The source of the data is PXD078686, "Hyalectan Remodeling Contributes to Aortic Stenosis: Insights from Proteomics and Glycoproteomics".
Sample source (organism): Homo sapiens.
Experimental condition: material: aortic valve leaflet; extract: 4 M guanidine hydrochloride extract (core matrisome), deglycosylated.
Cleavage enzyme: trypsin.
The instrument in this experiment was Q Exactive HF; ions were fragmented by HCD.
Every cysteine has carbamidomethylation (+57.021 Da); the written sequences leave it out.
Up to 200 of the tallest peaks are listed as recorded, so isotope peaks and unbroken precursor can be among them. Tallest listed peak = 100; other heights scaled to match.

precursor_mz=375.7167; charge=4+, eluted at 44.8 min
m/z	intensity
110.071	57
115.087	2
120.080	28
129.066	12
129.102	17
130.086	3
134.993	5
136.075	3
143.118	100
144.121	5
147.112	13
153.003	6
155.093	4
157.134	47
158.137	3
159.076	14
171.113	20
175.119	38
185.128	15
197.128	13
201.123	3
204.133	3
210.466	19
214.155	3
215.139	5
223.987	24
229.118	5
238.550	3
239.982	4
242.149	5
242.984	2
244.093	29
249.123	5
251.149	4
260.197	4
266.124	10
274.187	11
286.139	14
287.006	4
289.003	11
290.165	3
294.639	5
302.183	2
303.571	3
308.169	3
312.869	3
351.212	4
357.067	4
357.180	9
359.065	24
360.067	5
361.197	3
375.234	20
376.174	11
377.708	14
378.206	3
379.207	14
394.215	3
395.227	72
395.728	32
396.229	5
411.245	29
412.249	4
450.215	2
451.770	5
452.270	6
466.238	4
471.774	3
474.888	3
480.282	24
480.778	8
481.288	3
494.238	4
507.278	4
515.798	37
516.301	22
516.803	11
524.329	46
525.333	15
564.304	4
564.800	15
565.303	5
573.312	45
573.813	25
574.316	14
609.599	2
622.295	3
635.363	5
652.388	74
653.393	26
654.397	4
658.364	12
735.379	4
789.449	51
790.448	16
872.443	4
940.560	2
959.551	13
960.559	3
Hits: {"LAGLDAGLHQLHVR": 0.99}
Formula: C66H110N22O18 | Calculated mass: 1498.8368 Da | Matched intensity: 74% | Bond coverage: 12 of 13 | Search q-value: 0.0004 | Organism: Homo sapiens | Residues the ladder does not order: L1-A2
Fragment annotation: 143.118 = internal-GL-CO | 652.388 = y5 | 395.227 = y6²⁺ | 110.071 = immonium H | 789.449 = y6 | 157.134 = a2 | 524.329 = y4 | 573.312 = y10²⁺ | 175.119 = y1 | 515.798 = y9²⁺ | 395.728 = y6²⁺+i | 244.093 = internal-DAG | 411.245 = y3 | 653.393 = y5+i | 573.813 = y10²⁺+i | 480.282 = y8²⁺ | 516.301 = y9²⁺+i | 171.113 = internal-GL | 790.448 = y6+i | 185.128 = b2 | 564.800 = y10-NH3²⁺ | 525.333 = y4+i | 574.316 = y10²⁺+2i | 286.139 = internal-GLD | 379.207 = internal-LHQ | 959.551 = y8 | 658.364 = y12²⁺ | 129.066 = internal-AG | 274.187 = y2 | 516.803 = y9²⁺+2i | 266.124 = internal-HQ | 144.121 = internal-GL-CO+i | 451.770 = y7²⁺ | 229.118 = internal-LD | 396.229 = y6²⁺+2i | 242.149 = b3 | 635.363 = y5-NH3 | 565.303 = y10-NH3²⁺+i | 251.149 = internal-LH | 412.249 = y3+i | 654.397 = y5+2i | 564.304 = y10-H2O²⁺ | 201.123 = internal-LD-CO | 960.559 = y8+i | 308.169 = internal-GLH | 214.155 = a3 | 394.215 = y3-NH3 | 158.137 = a2+i